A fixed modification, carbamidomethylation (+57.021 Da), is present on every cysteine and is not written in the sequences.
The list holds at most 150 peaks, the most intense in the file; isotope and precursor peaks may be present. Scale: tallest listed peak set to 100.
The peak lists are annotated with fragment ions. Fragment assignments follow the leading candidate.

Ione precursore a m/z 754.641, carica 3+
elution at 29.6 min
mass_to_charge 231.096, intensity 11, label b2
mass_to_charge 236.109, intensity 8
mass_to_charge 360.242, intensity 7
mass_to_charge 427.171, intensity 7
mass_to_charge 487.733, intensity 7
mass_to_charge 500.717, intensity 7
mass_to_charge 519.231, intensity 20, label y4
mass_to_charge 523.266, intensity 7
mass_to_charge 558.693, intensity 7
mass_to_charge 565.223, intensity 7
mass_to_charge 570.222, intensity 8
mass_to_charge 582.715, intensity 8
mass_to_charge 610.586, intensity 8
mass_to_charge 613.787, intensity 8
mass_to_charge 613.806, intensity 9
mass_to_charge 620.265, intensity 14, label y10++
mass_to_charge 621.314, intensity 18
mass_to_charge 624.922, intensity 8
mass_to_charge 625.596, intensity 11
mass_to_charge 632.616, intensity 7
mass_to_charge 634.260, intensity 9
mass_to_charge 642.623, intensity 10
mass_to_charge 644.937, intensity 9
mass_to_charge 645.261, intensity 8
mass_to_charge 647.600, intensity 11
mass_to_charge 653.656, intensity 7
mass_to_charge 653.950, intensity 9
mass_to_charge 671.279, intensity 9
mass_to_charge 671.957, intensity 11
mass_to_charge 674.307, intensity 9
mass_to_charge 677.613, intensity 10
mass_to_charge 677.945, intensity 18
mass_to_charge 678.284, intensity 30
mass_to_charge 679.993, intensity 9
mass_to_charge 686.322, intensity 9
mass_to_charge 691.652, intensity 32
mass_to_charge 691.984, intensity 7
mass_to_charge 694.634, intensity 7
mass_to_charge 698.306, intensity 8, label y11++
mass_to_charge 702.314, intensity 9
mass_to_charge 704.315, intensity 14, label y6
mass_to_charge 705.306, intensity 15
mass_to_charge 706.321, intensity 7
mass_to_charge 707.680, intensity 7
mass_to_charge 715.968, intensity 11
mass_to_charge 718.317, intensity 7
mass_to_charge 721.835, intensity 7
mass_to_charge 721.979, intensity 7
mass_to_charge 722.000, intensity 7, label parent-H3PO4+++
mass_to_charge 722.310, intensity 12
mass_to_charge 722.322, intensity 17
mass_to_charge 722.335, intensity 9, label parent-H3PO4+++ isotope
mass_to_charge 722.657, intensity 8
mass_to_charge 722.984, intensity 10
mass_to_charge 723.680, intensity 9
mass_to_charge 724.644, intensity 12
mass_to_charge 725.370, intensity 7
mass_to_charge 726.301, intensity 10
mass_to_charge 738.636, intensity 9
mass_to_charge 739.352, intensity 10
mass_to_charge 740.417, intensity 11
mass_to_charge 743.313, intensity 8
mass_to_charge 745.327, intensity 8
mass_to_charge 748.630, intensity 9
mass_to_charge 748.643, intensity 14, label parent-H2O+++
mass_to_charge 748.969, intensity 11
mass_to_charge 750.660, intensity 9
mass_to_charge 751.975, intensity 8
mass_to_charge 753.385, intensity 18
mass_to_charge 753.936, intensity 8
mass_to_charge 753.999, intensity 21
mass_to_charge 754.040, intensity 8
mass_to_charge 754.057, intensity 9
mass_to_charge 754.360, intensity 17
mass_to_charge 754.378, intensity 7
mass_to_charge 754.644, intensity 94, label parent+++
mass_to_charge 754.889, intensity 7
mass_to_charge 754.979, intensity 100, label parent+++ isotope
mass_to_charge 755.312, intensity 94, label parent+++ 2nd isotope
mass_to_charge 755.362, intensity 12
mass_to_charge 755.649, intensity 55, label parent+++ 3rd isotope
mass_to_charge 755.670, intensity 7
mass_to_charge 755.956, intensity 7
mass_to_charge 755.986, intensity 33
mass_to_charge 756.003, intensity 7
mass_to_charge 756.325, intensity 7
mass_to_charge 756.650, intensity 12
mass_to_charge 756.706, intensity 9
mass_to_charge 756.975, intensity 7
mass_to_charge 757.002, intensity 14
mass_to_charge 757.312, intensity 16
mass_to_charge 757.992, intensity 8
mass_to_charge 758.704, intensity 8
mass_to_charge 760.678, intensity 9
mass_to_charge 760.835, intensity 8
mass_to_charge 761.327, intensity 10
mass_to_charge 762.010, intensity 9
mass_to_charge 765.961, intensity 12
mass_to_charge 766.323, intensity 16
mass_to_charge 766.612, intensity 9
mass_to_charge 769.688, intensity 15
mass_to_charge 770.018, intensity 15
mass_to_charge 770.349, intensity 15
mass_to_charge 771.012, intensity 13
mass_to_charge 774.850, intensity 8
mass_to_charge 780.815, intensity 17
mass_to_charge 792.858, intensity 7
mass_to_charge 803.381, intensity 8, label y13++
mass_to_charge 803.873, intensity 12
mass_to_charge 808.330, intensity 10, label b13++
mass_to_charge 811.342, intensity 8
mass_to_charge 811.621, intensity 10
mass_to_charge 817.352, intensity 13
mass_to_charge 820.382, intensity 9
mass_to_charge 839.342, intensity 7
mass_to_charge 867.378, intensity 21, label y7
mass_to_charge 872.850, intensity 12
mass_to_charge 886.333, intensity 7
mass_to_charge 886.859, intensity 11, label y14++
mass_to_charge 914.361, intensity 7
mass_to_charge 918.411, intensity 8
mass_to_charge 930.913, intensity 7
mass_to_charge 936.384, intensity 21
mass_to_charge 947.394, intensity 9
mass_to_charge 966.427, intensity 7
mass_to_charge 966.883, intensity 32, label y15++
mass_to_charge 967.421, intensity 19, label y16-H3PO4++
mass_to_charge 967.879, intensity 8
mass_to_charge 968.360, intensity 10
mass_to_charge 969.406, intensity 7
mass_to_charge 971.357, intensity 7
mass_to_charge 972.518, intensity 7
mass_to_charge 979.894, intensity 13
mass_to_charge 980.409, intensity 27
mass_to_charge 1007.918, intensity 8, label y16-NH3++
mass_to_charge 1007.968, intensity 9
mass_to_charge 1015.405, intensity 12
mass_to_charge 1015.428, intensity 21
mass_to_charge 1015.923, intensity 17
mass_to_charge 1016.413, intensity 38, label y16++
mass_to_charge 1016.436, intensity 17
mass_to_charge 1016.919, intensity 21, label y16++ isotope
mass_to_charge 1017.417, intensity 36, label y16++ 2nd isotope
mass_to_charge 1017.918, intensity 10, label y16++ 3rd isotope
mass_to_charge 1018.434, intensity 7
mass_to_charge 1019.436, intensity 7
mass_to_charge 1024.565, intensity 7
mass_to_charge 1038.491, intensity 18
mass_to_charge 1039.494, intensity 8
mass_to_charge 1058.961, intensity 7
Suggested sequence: TEVCS(ph)PLRDQEYGQPCSR (confidence 99%)
Elemental formula: C88H141N28O36PS2; Theoretical neutral mass: 2260.9242 Da; Share of listed intensity explained: 33%; Cleavages seen: 10 of 17; Protein match: PR domain-containing protein 11 (PRDM11, Q9NQV5); Protein positions: 59-76; Species: Homo sapiens

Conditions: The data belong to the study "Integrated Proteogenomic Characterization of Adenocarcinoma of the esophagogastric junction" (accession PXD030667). Sample from Homo sapiens. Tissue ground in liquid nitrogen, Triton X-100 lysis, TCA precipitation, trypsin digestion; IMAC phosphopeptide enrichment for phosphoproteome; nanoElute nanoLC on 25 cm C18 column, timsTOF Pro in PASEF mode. Proteins were digested with trypsin.